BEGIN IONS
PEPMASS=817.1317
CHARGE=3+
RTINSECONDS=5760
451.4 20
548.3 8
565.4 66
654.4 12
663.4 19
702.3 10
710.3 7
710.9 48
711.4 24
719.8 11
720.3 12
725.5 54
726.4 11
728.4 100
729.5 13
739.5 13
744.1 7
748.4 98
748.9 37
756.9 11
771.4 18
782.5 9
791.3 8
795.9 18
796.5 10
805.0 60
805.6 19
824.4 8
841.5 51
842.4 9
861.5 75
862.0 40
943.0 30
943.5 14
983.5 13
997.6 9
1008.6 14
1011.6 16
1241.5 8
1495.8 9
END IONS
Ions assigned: y(1) +K[TMTpro] = 451.4, y(2) +N = 565.4, y(3) +Y = 728.4, y(4) +L = 841.5, y(6) +GI = 1011.6, y(11)++ = 771.4, b(4) = 725.5, b(7) +PSV = 1008.6, b(10)++ +TDT = 663.4, b(11)++ +L = 720.3, b(12) +G = 1495.8, b(12)++ = 748.4, b(13)++ +I = 805.0, b(14)++ +L = 861.5, b(15)++ +Y = 943.0, y(2)-NH3 = 548.3, y(3)-H2O = 710.3, y(4)-NH3 = 824.4, b(10)-H2O++ = 654.4, b(11)-H2O++ = 710.9, b(12)-H2O++ = 739.5, b(13)-H2O++ = 795.9, b(4) iso1 = 726.4, y(3) iso1 = 729.5, y(4) iso1 = 842.4
Best match: [TMTpro]-TYGVPSVTDTLGILYNK[TMTpro]
Confidence in the match: 0.99
Formula: C100[13C]14H183N21[15N]4O33; Monoisotopic mass: 2448.3761 Da; Error: -1.2 ppm; Intensity explained: 78%; Bond coverage: 10 of 16; Protein: Maltose/maltodextrin ABC transporter, substrate binding periplasmic protein MalE (KY5_2223, A0A291Q685); Residues the ladder does not order: T1-V4, P5-S6, T8-T10

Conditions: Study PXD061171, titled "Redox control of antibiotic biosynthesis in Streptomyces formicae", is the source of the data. The biological material was derived from Streptomyces formicae. Sample conditions: material: whole-cell biomass; medium: SFM agar; time: 5 days growth. Enzyme used for proteolysis: trypsin. Setup: Orbitrap Eclipse, CID. Fragment masses are of low resolution, good to about 0.5 m/z.